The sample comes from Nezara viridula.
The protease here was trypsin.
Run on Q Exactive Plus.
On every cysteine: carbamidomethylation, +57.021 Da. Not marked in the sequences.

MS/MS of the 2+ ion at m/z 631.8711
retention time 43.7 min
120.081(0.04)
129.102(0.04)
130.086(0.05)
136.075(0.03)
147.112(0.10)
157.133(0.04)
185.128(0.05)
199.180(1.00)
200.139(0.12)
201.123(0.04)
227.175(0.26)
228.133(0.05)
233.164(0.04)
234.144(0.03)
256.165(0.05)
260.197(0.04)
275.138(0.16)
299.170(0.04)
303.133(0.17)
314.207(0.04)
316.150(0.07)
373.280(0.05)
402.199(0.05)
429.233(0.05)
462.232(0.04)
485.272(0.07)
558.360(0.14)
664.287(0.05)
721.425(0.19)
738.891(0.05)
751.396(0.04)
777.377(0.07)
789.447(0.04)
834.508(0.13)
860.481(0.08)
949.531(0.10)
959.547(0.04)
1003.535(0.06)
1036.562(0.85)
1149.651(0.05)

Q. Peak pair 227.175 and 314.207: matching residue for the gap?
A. It works out to 87.032, which fits serine (S) (residue mass 87.032).

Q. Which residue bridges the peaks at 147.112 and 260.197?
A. A gap of 113.085 fits leucine or isoleucine (L/I), residue mass 113.084.

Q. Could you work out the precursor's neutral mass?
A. From (m/z − 1.00728) × 2 we get 1261.728 Da.

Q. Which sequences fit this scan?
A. LISDLYGQLIK
Chance of being right: 99%

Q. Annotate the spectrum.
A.
  129.102 y1-H2O
  130.086 y1-NH3
  136.075 Imm-Y
  147.112 y1
  199.180 a2
  201.123 int(IS)
  227.175 b2
  260.197 y2
  299.170 int(GQL)
  314.207 b3
  316.150 int(ISD)
  373.280 y3
  429.233 b4
  462.232 int(LYGQ)
  558.360 y5
  721.425 y6
  834.508 y7
  949.531 y8
  1003.535 b9
  1036.562 y9
  1149.651 y10

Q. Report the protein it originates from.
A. Programmed cell death protein 4 (NEZAVI_LOCUS9859, A0A9P0HEV2), residues 192 to 202.